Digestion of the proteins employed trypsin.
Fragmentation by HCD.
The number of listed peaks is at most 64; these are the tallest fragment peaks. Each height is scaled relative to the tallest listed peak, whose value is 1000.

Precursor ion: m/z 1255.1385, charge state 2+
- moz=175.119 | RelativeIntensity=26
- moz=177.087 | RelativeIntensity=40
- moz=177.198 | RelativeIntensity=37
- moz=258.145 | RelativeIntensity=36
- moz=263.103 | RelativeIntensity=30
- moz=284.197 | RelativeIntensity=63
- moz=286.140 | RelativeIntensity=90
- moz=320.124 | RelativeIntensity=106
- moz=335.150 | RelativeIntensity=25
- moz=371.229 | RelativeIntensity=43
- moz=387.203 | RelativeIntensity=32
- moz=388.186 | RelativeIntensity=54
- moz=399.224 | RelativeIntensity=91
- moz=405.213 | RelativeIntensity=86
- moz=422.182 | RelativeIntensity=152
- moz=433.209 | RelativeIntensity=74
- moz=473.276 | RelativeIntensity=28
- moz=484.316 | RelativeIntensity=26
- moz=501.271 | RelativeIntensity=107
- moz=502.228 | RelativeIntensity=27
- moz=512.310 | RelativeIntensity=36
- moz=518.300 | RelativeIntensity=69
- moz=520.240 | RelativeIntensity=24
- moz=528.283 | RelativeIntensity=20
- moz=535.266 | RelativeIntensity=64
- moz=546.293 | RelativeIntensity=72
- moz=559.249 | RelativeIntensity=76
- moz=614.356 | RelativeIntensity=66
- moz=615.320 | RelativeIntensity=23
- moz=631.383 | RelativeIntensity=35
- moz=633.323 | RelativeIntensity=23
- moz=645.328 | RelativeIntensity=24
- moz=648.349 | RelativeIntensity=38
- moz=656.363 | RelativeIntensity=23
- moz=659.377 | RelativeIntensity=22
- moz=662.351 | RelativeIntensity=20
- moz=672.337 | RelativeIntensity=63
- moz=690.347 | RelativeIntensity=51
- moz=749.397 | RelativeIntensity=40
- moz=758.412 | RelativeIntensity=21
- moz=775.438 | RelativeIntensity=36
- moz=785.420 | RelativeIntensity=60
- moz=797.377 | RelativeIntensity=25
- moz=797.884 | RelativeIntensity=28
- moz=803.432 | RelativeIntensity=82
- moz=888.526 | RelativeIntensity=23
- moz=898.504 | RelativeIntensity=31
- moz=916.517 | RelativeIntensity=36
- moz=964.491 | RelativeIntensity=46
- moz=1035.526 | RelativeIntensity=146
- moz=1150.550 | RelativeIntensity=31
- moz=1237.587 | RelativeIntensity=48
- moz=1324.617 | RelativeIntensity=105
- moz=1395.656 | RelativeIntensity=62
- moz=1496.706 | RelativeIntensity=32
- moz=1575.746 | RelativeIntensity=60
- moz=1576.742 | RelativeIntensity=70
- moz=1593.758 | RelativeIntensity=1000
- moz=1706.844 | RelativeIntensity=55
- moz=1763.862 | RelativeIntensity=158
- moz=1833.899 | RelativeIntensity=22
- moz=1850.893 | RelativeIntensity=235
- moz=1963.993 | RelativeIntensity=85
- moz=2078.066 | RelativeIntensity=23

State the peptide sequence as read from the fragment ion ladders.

The uncharged mass of the precursor at m/z 1255.1385 (2+) is 2508.262 Da.

y series read C-terminus first; origin at water plus a proton (19.018):
y1 175.119: +156.101 = R
y2 335.150: +160.031 = C(+57.02)
y3 422.182: +87.032 = S
y4 535.266: +113.084 = L/I
y5 648.349: +113.083 = L/I
y6 749.397: +101.048 = T
y8 964.491: +215.094 = possibly N + T, or Q + S (order not shown)
y9 1035.526: +71.035 = A
y10 1150.550: +115.024 = D
y11 1237.587: +87.037 = S
y12 1324.617: +87.030 = S
y13 1395.656: +71.039 = A
y14 1496.706: +101.050 = T
y15 1593.758: +97.052 = P
y16 1706.844: +113.086 = L/I
y17 1763.862: +57.018 = G
y18 1850.893: +87.031 = S
y19 1963.993: +113.100 = L/I
From the final y ion to the whole peptide (MH+): 545.28 = an unread stretch

In the b series, reading runs from the N-terminus and begins at a proton (1.007):
b2 263.103: +262.096 = possibly D + F, or M + M (order not shown)
b3 320.124: +57.021 = G
b4 433.209: +113.085 = L/I
b5 546.293: +113.084 = L/I
b6 659.377: +113.084 = L/I
b8 803.432: +144.055 = possibly G + S (order not shown)
b9 916.517: +113.085 = L/I

From these steps alone: [262.096 Da]GLLLSGLPTASSDA[215.094 Da]TLLSC(cam)R. Mass does not tell L from I, so L stands for either.

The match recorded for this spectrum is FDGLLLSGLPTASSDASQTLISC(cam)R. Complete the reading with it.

FD accounts for the 262.096 gap (calc. 262.095).
SQ accounts for the 215.094 gap (calc. 215.091).
The whole peptide comes to 2508.253 Da, against 2508.262 measured.

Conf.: high
What each peak is: 175.12 -> y1, 335.15 -> y2, 422.18 -> y3, 535.27 -> y4, 648.35 -> y5, 749.40 -> y6, 964.49 -> y8, 1035.53 -> y9, 1150.55 -> y10, 1237.59 -> y11, 1324.62 -> y12, 1395.66 -> y13, 1496.71 -> y14, 1593.76 -> y15, 797.38 -> y15 2+, 1706.84 -> y16, 1763.86 -> y17, 1850.89 -> y18, 1963.99 -> y19, 263.10 -> b2, 320.12 -> b3, 433.21 -> b4, 546.29 -> b5, 659.38 -> b6, 803.43 -> b8, 916.52 -> b9, 1575.75 -> y15-H2O, 1576.74 -> y15-NH3, 528.28 -> b5-H2O, 785.42 -> b8-H2O, 898.50 -> b9-H2O, 405.21 -> a4, 518.30 -> a5, 631.38 -> a6, 775.44 -> a8, 888.53 -> a9, 258.15 -> internal LSG, 284.20 -> internal GLL, 286.14 -> internal DGL, 371.23 -> internal LLSG, 388.19 -> internal ASQT, 399.22 -> internal DGLL, 797.88 -> y15 2+ M+1